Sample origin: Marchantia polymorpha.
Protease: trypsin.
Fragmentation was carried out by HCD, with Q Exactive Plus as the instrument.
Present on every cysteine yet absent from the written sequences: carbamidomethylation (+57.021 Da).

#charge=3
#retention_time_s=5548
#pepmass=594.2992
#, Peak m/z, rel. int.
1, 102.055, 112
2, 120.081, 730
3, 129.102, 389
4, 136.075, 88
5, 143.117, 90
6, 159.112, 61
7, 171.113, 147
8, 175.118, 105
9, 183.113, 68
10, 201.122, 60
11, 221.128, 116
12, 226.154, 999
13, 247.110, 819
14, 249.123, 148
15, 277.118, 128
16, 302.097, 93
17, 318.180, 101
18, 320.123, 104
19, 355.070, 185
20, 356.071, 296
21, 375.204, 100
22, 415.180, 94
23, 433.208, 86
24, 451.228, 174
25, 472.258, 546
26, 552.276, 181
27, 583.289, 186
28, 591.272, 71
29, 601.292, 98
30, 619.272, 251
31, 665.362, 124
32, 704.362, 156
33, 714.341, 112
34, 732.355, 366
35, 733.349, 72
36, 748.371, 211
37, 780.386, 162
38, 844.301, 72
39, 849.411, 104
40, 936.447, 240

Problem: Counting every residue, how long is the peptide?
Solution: 16 amino acid residues.

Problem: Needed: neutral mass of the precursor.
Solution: M = (m/z − 1.00728) × 3 = 1779.876 Da.

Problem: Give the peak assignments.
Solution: {"102.06": "immonium E", "120.08": "immonium F", "143.12": "a(2)", "171.11": "b(2)", "183.11": "int IS-H2O", "201.12": "int IS", "221.13": "int TF-CO", "226.15": "int PK", "247.11": "y(2)", "249.12": "int TF", "277.12": "int FE", "302.10": "int GED", "318.18": "int FGI", "320.12": "int DFG", "375.20": "y(3)", "415.18": "b(4)", "433.21": "int DFGI", "472.26": "y(4)", "583.29": "y(5)-H2O", "591.27": "a(6)", "619.27": "b(6)", "704.36": "a(7)", "714.34": "b(7)-H2O", "732.36": "b(7)", "748.37": "y(6)", "849.41": "y(7)", "936.45": "y(8)"}

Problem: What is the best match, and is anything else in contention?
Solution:
1. LGEDFGIISTFEPKPM | 0.99

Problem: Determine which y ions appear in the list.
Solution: y2, y3, y4, y6, y7 and y8.

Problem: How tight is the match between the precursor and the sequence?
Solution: Calculated m/z 594.2991 implies an error of +0.3 ppm.

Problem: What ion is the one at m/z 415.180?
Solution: m/z 415.180 represents b(4), namely the first 4 residues (LGED), charge 1+.